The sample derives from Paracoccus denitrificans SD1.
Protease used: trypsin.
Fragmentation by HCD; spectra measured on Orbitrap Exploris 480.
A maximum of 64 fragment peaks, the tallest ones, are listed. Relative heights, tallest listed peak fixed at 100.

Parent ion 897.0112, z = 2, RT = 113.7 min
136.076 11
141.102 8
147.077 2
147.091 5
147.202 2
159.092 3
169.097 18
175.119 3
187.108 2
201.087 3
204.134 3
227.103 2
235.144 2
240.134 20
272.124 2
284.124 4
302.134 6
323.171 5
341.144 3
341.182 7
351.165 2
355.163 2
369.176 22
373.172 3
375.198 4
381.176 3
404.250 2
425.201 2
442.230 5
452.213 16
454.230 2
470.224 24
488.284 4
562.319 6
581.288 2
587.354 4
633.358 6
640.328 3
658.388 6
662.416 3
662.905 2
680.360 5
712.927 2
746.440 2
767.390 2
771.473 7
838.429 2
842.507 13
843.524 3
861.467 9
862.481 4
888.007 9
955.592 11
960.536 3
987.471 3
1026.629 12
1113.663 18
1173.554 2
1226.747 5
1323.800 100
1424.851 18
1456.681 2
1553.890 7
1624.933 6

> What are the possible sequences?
{"PAAETPLSALALAVLAER": 0.99}

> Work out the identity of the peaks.
175.119 (y1); 375.198 (y3); 488.284 (y4); 587.354 (y5); 658.388 (y6); 771.473 (y7); 842.507 (y8); 955.592 (y9); 1026.629 (y10); 1113.663 (y11); 1226.747 (y12); 1323.800 (y13); 1424.851 (y14); 712.927 (y14++); 1553.890 (y15); 1624.933 (y16); 169.097 (b2); 240.134 (b3); 369.176 (b4); 470.224 (b5); 680.360 (b7); 767.390 (b8); 838.429 (b9); 351.165 (b4-H2O); 452.213 (b5-H2O); 141.102 (a2); 341.182 (a4); 442.230 (a5); 888.007 (p-H2O++); 201.087 (AE internal); 272.124 (AAE internal); 284.124 (AET-H2O internal); 302.134 (AET internal); 373.172 (AAET internal)